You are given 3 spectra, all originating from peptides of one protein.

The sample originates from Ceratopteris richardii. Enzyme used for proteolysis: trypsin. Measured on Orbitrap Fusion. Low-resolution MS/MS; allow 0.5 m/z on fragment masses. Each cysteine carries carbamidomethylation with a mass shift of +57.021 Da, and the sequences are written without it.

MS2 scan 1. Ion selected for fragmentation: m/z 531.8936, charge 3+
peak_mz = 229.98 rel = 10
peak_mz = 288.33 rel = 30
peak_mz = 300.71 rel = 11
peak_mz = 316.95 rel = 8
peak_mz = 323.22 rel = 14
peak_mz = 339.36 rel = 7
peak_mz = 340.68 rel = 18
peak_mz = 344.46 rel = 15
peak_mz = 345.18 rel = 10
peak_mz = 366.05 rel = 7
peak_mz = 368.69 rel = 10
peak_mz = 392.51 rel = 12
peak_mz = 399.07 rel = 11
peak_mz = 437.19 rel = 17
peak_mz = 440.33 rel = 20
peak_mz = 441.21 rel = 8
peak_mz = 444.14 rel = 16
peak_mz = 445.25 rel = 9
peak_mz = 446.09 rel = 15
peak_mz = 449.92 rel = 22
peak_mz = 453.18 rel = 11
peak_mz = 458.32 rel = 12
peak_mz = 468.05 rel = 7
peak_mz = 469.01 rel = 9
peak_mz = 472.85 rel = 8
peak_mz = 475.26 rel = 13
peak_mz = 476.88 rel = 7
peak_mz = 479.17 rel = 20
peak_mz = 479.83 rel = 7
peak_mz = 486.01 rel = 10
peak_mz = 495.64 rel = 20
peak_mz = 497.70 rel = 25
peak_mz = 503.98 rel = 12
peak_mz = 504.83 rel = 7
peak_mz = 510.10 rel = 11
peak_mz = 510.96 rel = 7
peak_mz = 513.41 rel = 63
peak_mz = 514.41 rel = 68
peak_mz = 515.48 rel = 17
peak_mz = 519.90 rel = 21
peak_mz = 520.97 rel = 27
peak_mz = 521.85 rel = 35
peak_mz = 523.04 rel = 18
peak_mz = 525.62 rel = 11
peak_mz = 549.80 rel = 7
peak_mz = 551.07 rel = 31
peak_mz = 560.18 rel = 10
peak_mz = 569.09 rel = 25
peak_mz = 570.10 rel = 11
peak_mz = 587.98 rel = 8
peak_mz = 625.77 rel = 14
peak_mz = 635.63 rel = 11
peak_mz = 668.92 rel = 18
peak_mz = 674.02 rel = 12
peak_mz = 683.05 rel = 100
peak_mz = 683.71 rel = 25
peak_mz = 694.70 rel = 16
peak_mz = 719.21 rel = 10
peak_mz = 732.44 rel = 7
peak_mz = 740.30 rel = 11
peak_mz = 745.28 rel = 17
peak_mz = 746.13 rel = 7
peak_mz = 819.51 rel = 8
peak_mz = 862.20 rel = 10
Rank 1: NDDIEQSDYHTEK
Estimated probability: 99%
Not ruled out: none in contention
Ions assigned: y4 514.41, y5++ 339.36, y11++ 683.05, y12++ 740.30, b2 229.98, b3 345.18, b4 458.32, y7++ or b4-H2O 440.33, y9++ or b5-H2O 569.09, y4 M+1 515.48

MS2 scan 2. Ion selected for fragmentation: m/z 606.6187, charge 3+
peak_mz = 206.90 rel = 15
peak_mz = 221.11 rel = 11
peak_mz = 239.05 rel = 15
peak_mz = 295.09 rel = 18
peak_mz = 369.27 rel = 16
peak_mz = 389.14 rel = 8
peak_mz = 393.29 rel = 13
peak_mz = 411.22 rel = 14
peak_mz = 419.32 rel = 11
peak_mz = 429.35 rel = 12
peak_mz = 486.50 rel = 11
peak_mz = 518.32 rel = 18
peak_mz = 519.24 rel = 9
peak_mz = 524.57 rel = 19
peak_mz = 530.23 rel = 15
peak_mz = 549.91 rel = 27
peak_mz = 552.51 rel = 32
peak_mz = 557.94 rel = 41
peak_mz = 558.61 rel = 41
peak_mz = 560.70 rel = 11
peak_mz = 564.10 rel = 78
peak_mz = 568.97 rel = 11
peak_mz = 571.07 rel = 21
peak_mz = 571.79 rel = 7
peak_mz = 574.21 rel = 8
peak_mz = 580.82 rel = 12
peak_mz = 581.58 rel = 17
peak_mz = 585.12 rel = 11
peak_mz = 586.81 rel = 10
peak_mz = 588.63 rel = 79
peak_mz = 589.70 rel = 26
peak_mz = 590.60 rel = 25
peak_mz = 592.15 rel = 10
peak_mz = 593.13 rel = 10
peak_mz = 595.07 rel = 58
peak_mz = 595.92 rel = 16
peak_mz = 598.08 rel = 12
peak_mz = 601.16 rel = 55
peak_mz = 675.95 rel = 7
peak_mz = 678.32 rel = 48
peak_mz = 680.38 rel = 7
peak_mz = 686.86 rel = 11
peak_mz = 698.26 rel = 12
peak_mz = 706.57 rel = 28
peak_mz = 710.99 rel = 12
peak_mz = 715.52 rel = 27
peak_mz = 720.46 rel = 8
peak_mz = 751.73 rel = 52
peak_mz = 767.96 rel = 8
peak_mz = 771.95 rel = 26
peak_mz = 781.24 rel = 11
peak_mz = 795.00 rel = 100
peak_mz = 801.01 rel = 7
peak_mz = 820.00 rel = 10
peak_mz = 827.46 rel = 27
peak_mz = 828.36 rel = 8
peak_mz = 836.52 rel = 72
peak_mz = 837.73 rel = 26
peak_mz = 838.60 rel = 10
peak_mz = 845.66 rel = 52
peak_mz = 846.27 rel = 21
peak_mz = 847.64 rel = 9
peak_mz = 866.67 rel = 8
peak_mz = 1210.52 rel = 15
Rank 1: GATSEQHHLHSDEIEK
Estimated probability: 99%
Not ruled out: none in contention
Ions assigned: y3 389.14, y4 518.32, y6 720.46, y7++ 429.35, y11++ 686.86, y12++ 751.73, y13++ 795.00, y14++ 845.66, y14+++ 564.10, b6 574.21, b10++ 549.91, b13++ 715.52, b14++ 771.95, b15++ 836.52, b15-H2O++ 827.46

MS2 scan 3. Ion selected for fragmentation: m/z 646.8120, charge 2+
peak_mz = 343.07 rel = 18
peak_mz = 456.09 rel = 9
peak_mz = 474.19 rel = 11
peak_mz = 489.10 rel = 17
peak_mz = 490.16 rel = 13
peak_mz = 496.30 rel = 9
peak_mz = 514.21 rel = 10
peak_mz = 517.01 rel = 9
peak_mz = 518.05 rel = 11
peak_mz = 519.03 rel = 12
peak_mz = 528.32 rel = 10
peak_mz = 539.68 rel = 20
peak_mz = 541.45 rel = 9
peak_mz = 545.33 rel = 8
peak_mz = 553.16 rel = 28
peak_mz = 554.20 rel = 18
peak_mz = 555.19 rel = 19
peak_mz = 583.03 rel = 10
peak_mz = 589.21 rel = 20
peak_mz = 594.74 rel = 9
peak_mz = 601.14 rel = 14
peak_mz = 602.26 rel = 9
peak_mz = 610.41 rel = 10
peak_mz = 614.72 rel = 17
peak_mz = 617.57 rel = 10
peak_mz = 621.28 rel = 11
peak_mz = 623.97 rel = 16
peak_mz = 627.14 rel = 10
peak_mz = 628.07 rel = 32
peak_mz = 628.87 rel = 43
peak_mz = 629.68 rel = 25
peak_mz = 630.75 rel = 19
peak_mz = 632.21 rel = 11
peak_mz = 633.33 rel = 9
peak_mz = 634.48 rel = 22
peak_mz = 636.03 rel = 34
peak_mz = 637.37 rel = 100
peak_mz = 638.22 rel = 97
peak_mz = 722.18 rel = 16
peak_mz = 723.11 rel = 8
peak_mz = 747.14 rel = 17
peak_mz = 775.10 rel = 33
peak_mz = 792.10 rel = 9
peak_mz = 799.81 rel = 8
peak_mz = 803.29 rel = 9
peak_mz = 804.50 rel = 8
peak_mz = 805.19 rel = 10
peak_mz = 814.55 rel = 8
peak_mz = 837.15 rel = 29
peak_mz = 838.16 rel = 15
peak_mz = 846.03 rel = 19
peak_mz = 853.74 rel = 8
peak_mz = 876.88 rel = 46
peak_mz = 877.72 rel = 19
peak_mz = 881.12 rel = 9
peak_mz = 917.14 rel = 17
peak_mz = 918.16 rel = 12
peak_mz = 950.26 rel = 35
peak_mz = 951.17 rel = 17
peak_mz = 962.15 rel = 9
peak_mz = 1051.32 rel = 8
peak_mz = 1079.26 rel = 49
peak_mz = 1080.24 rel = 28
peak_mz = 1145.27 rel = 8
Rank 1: NVEIDTMNTQK
Estimated probability: 99%
Not ruled out: none in contention
Ions assigned: y5 621.28, y6 722.18, y7 837.15, y8 950.26, y9 1079.26, b3 343.07, b4 456.09, b7 803.29, b8 917.14, b5-H2O 553.16, prec-H2O++ 637.37, y6 M+1 723.11, y7 M+1 838.16, b8 M+1 918.16, y8 M+1 951.17, y9 M+1 1080.24

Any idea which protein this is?
Uncharacterized protein (KP509_07G019100, A0A8T2UCG8).